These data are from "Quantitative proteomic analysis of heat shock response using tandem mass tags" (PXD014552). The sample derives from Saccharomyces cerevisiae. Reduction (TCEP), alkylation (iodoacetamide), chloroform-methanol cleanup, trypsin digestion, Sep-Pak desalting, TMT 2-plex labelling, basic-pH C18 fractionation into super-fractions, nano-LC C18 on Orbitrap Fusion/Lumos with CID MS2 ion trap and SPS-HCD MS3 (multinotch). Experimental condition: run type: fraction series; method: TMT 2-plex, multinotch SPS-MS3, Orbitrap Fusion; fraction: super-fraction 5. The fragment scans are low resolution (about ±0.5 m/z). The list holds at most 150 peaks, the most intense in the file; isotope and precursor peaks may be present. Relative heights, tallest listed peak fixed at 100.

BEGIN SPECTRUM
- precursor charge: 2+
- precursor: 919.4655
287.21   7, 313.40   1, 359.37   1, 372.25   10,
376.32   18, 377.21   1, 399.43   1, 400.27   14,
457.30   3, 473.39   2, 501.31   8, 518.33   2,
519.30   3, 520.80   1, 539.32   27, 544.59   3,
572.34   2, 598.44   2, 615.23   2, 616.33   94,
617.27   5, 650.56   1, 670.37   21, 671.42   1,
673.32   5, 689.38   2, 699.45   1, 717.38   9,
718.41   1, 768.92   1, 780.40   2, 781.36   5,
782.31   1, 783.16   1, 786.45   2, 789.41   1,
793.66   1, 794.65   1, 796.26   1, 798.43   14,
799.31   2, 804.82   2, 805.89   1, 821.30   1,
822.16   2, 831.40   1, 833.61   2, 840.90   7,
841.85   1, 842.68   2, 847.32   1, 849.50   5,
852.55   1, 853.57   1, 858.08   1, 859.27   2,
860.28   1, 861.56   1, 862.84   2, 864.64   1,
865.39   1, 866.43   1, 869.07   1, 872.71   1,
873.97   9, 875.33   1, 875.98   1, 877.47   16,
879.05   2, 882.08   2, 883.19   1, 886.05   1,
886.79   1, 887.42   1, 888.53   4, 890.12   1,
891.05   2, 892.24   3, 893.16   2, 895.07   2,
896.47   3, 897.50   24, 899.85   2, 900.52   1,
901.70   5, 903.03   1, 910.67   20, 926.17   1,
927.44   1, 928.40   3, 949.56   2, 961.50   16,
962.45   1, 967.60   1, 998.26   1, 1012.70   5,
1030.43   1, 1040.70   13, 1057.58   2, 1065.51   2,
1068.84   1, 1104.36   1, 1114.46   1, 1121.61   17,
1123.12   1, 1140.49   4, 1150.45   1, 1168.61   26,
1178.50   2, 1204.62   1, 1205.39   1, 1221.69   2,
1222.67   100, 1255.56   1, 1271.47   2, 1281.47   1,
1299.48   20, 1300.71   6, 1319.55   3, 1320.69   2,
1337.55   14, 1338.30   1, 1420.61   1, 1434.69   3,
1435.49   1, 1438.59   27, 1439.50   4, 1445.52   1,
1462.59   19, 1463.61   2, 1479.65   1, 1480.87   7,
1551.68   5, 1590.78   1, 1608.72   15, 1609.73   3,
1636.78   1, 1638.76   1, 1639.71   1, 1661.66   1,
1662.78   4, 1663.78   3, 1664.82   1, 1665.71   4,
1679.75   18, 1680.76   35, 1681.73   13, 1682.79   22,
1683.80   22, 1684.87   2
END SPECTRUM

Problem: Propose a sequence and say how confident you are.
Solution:
- (+229.16)-GITDTC(+57.02)YQMYK(+229.16) - 0.99

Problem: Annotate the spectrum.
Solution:
mz,ion
287.21,b1
372.25,a2
376.32,y1
377.21,y1 M+1
400.27,b2
473.39,a3
501.31,b3
539.32,y2
616.33,b4
617.27,b4 M+1
670.37,y3
671.42,y3 M+1
717.38,b5
718.41,b5 M+1
780.40,y4-H2O
781.36,y4-NH3
782.31,y4-NH3 M+1
798.43,y4
799.31,y4 M+1
849.50,a6
877.47,b6
910.67,prec-H2O^2
961.50,y5
962.45,y5 M+1
1121.61,y6
1140.49,a8
1168.61,b8
1222.67,y7
1299.48,b9
1319.55,y8-H2O
1320.69,y8-H2O M+1
1337.55,y8
1434.69,a10
1438.59,y9
1439.50,y9 M+1
1462.59,b10
1463.61,b10 M+1
1551.68,y10

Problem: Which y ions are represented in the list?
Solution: y1, y2, y3, y4, y5, y6, y7, y8, y9 and y10.

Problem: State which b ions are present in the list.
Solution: b1, b2, b3, b4, b5, b6, b8, b9 and b10.